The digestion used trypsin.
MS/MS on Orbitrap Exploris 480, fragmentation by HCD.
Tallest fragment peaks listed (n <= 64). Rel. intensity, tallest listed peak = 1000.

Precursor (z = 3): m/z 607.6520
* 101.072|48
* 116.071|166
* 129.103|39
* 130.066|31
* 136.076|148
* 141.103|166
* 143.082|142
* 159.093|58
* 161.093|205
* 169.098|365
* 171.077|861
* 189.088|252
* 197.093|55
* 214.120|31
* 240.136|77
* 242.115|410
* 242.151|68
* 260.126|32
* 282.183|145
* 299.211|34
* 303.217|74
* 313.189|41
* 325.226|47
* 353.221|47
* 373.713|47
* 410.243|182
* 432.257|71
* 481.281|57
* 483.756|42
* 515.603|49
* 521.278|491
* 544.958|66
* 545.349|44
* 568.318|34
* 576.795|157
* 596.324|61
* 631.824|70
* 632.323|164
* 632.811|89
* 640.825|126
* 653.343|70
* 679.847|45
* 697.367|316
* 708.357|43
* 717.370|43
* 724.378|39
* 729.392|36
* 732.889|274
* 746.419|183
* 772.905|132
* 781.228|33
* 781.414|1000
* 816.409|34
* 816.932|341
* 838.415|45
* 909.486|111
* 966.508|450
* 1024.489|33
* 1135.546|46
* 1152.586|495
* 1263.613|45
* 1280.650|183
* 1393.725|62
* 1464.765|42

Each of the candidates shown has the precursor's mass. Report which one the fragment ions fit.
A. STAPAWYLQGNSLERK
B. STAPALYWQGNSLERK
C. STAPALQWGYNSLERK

Option C: STAPALQWGYNSLERK.

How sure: 99%
Ion assignments: imm Q (101.072) | y1-H2O+ (129.103) | imm Y (136.076) | internal-AP-CO (141.103) | imm W (159.093) | a2+ (161.093) | internal-AP (169.098) | b2-H2O+ (171.077) | b2+ (189.088) | internal-APA (240.136) | b3-H2O+ (242.115) | internal-LQ (242.151) | b3+ (260.126) | internal-PAL (282.183) | y2+ (303.217) | internal-ALQ (313.189) | internal-APAL (353.221) | y6++ (373.713) | internal-PALQ (410.243) | y3+ (432.257) | y8++ (483.756) | y13+++ (521.278) | y14+++ (544.958) | y4+ (545.349) | y9++ (576.795) | internal-PALQW (596.324) | y10-H2O++ (631.824) | y10++ (640.825) | internal-PALQWG (653.343) | y11++ (697.367) | y12-NH3++ (724.378) | y6-NH3+ (729.392) | y12++ (732.889) | y6+ (746.419) | y13-NH3++ (772.905) | y13++ (781.414) | y14++ (816.932) | b8-NH3+ (838.415) | y7+ (909.486) | y8+ (966.508) | y9-NH3+ (1135.546) | y9+ (1152.586) | y10-NH3+ (1263.613) | y10+ (1280.650) | y11+ (1393.725) | y12+ (1464.765)